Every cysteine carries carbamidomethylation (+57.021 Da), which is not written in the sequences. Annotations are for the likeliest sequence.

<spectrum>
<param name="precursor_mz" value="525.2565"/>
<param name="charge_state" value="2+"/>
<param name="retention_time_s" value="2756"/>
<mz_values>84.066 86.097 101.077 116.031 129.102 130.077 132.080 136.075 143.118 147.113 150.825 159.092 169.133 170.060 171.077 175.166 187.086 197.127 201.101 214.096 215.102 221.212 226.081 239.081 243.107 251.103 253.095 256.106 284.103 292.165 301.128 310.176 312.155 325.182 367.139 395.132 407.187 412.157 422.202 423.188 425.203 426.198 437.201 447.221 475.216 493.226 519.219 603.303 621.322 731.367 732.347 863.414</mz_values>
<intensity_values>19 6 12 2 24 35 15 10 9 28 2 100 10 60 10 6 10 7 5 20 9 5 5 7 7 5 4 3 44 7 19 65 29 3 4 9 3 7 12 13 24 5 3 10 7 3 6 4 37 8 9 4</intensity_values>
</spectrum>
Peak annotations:
mz,ion
147.113,y1
310.176,y2
425.203,y3
621.322,y5
863.414,y7
301.128,b2
129.102,y1-H2O
292.165,y2-H2O
407.187,y3-H2O
603.303,y5-H2O
731.367,y6-H2O
732.347,y6-NH3
284.103,b2-NH3
412.157,b3-NH3
169.133,int(PV-CO)
197.127,int(PV)
215.102,int(VD)
243.107,int(NQ)
312.155,int(PVD)
475.216,int(PVDY)
136.075,Y immonium
159.092,W immonium
Peptide call: WNQPVDYK (0.99)
Chemical formula: C49H68N12O14
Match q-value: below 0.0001
Species: Streptococcus pneumoniae
Measured neutral mass: 1048.498 Da
Stretches of unproven order: P4-V5

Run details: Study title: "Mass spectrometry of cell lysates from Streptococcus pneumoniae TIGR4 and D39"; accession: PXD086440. Organisms in this study: Streptococcus pneumoniae TIGR4 and Streptococcus pneumoniae D39. The sample: strain: D39; genotype: wild type; material: cell lysate; extract: size-exclusion fractions 4-5, >10 kDa, SDS-PAGE band. Cleaved with trypsin. The experiment used Q Exactive HF as its mass spectrometer.